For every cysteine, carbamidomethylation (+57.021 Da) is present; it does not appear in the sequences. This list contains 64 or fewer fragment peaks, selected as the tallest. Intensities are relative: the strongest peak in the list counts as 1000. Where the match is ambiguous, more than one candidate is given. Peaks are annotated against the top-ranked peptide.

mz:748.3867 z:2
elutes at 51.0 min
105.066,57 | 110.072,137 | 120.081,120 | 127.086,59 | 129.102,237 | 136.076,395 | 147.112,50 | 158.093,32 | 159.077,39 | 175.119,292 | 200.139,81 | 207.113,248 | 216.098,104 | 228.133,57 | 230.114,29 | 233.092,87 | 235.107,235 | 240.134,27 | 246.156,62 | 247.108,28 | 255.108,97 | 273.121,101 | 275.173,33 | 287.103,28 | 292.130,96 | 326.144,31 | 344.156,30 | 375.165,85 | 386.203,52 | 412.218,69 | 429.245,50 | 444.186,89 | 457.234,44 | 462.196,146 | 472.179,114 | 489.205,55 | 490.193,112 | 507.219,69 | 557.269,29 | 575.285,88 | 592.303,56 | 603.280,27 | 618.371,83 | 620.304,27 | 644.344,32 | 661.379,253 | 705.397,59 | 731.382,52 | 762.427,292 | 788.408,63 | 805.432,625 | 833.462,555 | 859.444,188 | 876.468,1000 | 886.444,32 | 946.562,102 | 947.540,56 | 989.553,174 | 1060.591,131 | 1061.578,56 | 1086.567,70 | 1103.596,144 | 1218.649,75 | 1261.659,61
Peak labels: 120.081: immonium F; 136.076: immonium Y; 158.093: y1-NH3+; 159.077: internal GT; 175.119: y1+; 200.139: internal NI-CO; 207.113: a2+; 216.098: internal TN; 228.133: internal NI; 230.114: internal AGT; 235.107: b2+; 246.156: y2+; 255.108: internal GTN-H2O; 273.121: internal GTN; 292.130: b3+; 344.156: internal AGTN; 375.165: b4-H2O+; 386.203: internal GTNI; 489.205: b5-H2O+; 490.193: b5-NH3+; 507.219: b5+; 603.280: b6-NH3+; 620.304: b6+; 661.379: y5+; 731.382: y6-NH3+; 788.408: y7-NH3+; 805.432: y7+; 859.444: y8-NH3+; 876.468: y8+; 989.553: y9+; 1086.567: y10-NH3+; 1103.596: y10+; 1261.659: y12+
Candidates:
1. YAGTNIAGSPFK[+43.0058]AR [0.85]
Calculated monoisotopic mass: 1494.7579 Da; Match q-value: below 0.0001; Measured neutral mass: 1494.759 Da

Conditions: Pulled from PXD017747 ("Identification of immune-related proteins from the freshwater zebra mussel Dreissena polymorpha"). Sample from Dreissena polymorpha. Protein cleavage by trypsin. The data come from Q Exactive HF.